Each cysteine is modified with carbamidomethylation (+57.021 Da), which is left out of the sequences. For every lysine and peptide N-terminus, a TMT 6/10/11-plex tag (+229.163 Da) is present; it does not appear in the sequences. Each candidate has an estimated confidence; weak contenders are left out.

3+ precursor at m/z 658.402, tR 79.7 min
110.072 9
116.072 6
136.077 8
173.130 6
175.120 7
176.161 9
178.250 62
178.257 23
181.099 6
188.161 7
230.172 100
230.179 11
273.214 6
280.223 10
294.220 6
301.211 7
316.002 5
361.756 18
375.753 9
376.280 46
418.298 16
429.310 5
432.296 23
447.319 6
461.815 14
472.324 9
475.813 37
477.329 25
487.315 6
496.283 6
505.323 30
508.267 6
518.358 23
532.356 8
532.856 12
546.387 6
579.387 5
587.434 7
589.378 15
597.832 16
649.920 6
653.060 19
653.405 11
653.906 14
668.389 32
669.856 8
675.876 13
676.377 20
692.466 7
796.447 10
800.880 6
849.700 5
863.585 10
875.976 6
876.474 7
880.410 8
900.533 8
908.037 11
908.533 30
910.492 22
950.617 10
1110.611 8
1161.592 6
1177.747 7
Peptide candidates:
  KYLSINQYEK: 99%
Chemical formula: C83[13C]12H152N17[15N]3O24 | Theoretical neutral mass: 1972.1602 Da | Bonds covered: 9 of 9 | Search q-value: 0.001 | Protein: Selenocysteine-specific elongation factor (Dhaf_4266, B8FUK1) | Protein's organism: Desulfitobacterium hafniense | Observed mass: 1972.184 Da
Explained peaks: 136.077 is Imm-Y | 230.172 is tag ion | 294.220 is b1++ | 375.753 is b2++ | 376.280 is y1 | 432.296 is b3++ | 475.813 is b4++ | 487.315 is y2-H2O | 505.323 is y2 | 532.356 is b5++ | 587.434 is b1 | 589.378 is b6++ | 653.405 is b7++ | 653.906 is b7++ isotope | 668.389 is y3 | 796.447 is y4 | 863.585 is b3 | 910.492 is y5 | 950.617 is b4 | 1110.611 is y7 | 1177.747 is b6

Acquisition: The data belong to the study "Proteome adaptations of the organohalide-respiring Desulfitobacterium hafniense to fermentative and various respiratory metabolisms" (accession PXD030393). Organism(s): Desulfitobacterium hafniense DCB-2. Sample details: strain: DCB-2; material: cells; extract: OFF-Gel peptide fraction; fraction: 11. The protein sample was treated with trypsin for digestion. Acquisition: HCD on Orbitrap Fusion Lumos.